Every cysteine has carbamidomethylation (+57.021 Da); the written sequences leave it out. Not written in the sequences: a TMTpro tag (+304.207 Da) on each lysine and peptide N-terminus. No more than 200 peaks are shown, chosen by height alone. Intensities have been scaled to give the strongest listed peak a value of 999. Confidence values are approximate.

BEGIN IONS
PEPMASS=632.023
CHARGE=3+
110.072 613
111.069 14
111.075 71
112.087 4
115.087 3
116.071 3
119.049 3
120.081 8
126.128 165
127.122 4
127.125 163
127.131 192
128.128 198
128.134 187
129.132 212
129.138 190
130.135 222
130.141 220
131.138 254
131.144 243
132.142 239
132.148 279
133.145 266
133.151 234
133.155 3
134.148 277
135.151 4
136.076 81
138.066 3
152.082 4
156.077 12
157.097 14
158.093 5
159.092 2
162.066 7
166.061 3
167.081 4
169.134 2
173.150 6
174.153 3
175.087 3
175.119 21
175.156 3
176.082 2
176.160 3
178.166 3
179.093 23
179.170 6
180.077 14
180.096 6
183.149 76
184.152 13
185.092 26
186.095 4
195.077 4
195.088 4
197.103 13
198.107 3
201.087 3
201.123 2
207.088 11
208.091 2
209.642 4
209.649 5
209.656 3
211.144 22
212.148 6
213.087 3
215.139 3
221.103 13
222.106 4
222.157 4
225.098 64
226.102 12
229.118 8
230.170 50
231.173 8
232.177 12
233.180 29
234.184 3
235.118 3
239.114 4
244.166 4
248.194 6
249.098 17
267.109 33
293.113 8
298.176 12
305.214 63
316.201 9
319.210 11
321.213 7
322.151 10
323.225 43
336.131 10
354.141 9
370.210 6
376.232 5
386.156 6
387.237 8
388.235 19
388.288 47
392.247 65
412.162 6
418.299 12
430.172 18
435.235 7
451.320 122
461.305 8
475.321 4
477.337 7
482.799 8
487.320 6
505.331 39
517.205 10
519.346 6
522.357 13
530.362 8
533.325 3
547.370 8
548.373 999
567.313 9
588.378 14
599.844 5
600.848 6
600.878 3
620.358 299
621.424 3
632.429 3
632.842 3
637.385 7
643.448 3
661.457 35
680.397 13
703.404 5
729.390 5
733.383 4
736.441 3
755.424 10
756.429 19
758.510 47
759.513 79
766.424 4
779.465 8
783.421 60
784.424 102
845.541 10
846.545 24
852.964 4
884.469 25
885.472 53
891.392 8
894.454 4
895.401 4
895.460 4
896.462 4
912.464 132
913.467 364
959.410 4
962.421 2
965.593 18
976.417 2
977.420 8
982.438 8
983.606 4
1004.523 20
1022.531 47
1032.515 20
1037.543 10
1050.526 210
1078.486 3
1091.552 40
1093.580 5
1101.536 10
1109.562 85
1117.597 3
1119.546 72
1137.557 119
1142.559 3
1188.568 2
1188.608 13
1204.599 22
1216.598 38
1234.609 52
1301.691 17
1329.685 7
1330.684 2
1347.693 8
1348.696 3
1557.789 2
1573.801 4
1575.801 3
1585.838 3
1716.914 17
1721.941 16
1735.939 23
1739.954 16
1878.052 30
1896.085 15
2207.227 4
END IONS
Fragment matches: 110.072 imm H, 111.075 imm H isotope, 126.128 reporter, 127.122 reporter, 127.125 reporter, 127.131 reporter, 128.128 reporter, 128.134 reporter, 129.132 reporter, 129.138 reporter, 130.135 reporter, 130.141 reporter, 131.138 reporter, 131.144 reporter, 132.142 reporter, 132.148 reporter, 133.145 reporter, 133.151 reporter, 133.155 reporter, 134.148 reporter, 135.151 reporter, 136.076 imm Y, 157.097 internal SP-CO, 167.081 internal SP-H2O, 183.149 internal PI-CO, 184.152 internal PI-CO isotope, 185.092 internal SP, 186.095 internal SP isotope, 197.103 internal HS-CO, 198.107 internal HS-CO isotope, 201.123 internal ID-CO, 207.088 internal HS-H2O, 208.091 internal HS-H2O isotope, 211.144 internal PI, 212.148 internal PI isotope, 225.098 internal HS, 226.102 internal HS isotope, 229.118 internal ID, 239.114 internal EH-CO, 249.098 internal EH-H2O, 267.109 internal EH, 293.113 internal YE, 298.176 internal SPI, 305.214 tag ion, 322.151 internal HSP, 336.131 internal EHS-H2O, 354.141 internal EHS, 392.247 b1, 412.162 internal YEH-H2O, 430.172 internal YEH, 435.235 internal HSPI, 451.320 y1, 477.337 a2, 482.799 y6-H2O 2+, 487.320 b2-H2O, 505.331 b2, 517.205 internal YEHS, 530.362 y2-H2O, 548.373 y2, 620.358 b3, 643.448 y3-H2O, 661.457 y3, 755.424 a4, 758.510 y4, 783.421 b4, 845.541 y5, 884.469 a5, 894.454 b5-H2O, 895.460 b5-H2O isotope, 912.464 b5
Peptide: SIDYEHSPIPK
Posterior probability: 0.99
Also possible: none found
PTMs: only the fixed ones
Theoretical neutral mass: 1893.0493 Da
Share of listed intensity explained: 74%
Cleavages seen: 10 of 10
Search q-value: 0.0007
Source protein: Growth hormone-inducible transmembrane protein (GHITM, A0A9F2Q2S4)
Residues: 195-205
Organism: Python bivittatus
Observed mass: 1893.047 Da

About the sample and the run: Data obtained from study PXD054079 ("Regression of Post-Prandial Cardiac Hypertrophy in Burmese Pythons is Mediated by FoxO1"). Sample organism: Python bivittatus. Recorded for this sample: material: heart ventricle tissue; mixed: pooled feeding timepoints (TMT multiplex). enzyme=trypsin. Spectra from Q Exactive HF-X. Fragment m/z values are singly charged equivalents where a charge could be assigned, and as recorded otherwise.